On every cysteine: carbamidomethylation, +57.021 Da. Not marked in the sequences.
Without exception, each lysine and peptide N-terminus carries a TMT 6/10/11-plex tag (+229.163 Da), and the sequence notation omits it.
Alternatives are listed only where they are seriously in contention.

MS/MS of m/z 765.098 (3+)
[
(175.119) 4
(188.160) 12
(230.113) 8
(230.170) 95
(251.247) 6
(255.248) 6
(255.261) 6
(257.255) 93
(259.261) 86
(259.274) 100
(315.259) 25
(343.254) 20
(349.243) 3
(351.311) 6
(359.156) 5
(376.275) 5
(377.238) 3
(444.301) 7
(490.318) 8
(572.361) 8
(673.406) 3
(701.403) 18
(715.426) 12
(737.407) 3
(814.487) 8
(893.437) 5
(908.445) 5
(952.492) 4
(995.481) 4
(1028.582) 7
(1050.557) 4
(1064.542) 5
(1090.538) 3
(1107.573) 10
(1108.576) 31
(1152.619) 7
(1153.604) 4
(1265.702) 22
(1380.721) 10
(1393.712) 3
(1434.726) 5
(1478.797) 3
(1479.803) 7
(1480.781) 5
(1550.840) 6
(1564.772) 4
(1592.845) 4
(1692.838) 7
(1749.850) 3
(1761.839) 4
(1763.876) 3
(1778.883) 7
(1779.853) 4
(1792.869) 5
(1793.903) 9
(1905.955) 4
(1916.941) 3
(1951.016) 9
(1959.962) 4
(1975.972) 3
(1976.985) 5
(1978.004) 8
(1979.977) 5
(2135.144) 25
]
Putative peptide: none found

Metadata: Sampled organism(s): Mytilus galloprovincialis. Sample details: material: oocytes; multiplexed conditions: seawater control, DMSO 1.5 M, ethylene glycol 1.5 M, each cryoprotectant with flash freezing or monitored slow freezing; fraction: 5. Proteolysis: trypsin. The measurements were made on LTQ Orbitrap Elite.